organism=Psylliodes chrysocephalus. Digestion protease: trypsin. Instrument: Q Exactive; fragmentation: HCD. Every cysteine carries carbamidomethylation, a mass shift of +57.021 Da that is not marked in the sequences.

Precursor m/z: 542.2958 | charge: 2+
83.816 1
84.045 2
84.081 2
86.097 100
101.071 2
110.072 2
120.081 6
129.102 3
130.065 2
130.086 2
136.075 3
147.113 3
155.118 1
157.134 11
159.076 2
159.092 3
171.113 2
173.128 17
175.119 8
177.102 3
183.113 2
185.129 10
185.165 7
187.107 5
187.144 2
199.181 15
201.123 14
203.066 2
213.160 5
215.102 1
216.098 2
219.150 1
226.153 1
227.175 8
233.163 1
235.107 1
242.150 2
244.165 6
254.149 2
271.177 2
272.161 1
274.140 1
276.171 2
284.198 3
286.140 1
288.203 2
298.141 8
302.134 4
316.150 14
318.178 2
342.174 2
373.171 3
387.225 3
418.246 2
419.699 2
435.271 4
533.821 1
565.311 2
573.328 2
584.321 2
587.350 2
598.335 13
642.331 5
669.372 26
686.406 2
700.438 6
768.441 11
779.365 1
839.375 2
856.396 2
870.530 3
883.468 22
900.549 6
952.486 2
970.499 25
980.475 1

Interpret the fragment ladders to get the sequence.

The uncharged mass of the precursor at m/z 542.2958 (2+) is 1082.577 Da.

Stepping through the y ions from the C-terminus, beginning from water plus a proton (19.018):
y1 175.119: +156.101 = R
y2 288.203: +113.084 = L/I
y3 435.271: +147.068 = F
y4 598.335: +163.064 = Y
y5 669.372: +71.037 = A
y6 768.441: +99.069 = V
y7 883.468: +115.027 = D
y8 970.499: +87.031 = S
The last y ion falls 113.09 short of MH+, which corresponds to L/I

The b-ion series, read from the N-terminus, with a start of 1.007 (one proton):
b2 201.123: +200.116 = tentatively L/I + S, or T + V, order unknown
b3 316.150: +115.027 = D

Answer: the peptide is ISDVAYFLR, with calculated mass 1082.576 Da. The mass differences alone cannot distinguish L from I.

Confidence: confident, 99%
Peaks accounted for: {"86.097": "Imm-L/I", "120.081": "Imm-F", "136.075": "Imm-Y", "171.113": "internal VA", "173.128": "a2+", "175.119": "y1+", "183.113": "b2-H2O+", "187.107": "internal DV-CO", "201.123": "b2+", "203.066": "internal SD", "215.102": "internal DV", "235.107": "internal AY", "271.177": "y2-NH3+", "286.140": "internal DVA", "288.203": "y2+", "298.141": "b3-H2O+", "302.134": "internal SDV", "316.150": "b3+", "373.171": "internal SDVA", "418.246": "y3-NH3+", "435.271": "y3+", "598.335": "y4+", "669.372": "y5+", "768.441": "y6+", "883.468": "y7+", "952.486": "y8-H2O+", "970.499": "y8+"}
Probable co-eluting peptide: LVAILITDPK/2 at m/z 541.84, with y1+ 147.113, b2+ 213.160, y2+ 244.165, b3+ 284.198, y5+ 573.328, y6+ 686.406, y8+ 870.530